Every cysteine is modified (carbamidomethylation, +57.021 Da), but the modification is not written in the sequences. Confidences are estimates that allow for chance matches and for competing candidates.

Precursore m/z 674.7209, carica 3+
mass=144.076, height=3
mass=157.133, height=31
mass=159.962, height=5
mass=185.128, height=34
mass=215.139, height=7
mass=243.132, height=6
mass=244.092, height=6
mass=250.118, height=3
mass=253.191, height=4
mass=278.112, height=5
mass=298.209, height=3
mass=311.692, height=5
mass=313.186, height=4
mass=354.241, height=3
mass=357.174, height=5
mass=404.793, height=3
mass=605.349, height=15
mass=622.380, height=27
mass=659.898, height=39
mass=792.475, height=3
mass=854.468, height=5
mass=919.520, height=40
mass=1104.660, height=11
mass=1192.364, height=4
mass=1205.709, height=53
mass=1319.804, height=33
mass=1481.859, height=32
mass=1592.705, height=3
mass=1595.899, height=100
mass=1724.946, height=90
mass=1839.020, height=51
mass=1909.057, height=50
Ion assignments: 622.380 [y_5]; 311.692 [y_5^2]; 792.475 [y_7]; 1104.660 [y_10]; 1205.709 [y_11]; 659.898 [y_12^2]; 1481.859 [y_13]; 1595.899 [y_14]; 1724.946 [y_15]; 919.520 [y_16^2]; 1909.057 [y_17]; 185.128 [b_2]; 298.209 [b_3]; 605.349 [y_5-NH3]; 854.468 [y_15-NH3^2]; 157.133 [a_2]; 215.139 [internal IT]; 243.132 [internal LE]; 244.092 [internal EN]; 250.118 [internal NY-CO]; 278.112 [internal NY]; 313.186 [internal ALQ]; 357.174 [internal LEN]
Best hit: LALENYITALQAVPPRPR
Confidence in the match: almost certain, 99%
PTMs: none
Elemental formula: C92H152N26O25
Bonds covered: 10 of 17
Precursor neutral mass: 2021.141 Da
Order not shown by the fragments: A9-Q11, A12-V13, P14-R18

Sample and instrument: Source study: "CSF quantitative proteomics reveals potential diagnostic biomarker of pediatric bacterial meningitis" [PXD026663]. The material is from Homo sapiens. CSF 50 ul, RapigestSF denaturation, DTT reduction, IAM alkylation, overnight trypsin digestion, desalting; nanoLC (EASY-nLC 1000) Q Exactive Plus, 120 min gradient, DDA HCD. The peptides come from proteins digested with trypsin. Multiply charged fragments may be listed at their singly charged m/z, since the data were charge-deconvoluted.